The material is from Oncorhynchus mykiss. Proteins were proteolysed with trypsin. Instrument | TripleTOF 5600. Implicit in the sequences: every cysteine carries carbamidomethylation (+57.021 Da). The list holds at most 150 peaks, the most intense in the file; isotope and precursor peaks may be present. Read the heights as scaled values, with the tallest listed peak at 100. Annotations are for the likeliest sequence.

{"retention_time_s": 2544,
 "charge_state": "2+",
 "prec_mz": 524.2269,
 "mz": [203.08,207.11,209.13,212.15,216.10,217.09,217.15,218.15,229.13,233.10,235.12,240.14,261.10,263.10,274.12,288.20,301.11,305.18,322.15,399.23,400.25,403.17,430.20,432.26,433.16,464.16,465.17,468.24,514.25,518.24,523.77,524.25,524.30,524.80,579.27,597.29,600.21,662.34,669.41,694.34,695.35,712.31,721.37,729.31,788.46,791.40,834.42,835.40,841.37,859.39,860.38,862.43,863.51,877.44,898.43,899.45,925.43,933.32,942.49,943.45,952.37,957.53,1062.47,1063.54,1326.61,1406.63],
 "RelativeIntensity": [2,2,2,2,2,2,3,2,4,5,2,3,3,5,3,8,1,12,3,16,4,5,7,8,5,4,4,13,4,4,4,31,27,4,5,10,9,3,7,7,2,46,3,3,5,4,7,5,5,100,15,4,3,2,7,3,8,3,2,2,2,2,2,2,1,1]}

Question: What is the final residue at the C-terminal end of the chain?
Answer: Lysine, i.e. K.

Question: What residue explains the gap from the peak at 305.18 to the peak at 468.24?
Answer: For a gap of 163.06, the match is tyrosine (Y), with residue mass 163.06.

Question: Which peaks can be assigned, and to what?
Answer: y3+ = 305.18 | y4+ = 468.24 | y5+ = 597.29 | y6+ = 712.31 | y7+ = 859.39 | y7++ = 430.20 | y5-H2O+ = 579.27 | y7-H2O+ = 841.37 | b4-H2O+ = 433.16 | int FD = 263.10

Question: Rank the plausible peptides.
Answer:
1) GMFDEYGTK | 0.99

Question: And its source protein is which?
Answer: Endoplasmin (A0A8C7VT06), residues 397 to 405; it is shared, with other genes numbering 15.

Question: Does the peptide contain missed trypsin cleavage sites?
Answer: No site was missed.

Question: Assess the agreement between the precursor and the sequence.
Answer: Theory gives m/z 524.2262; the error is then +1.3 ppm.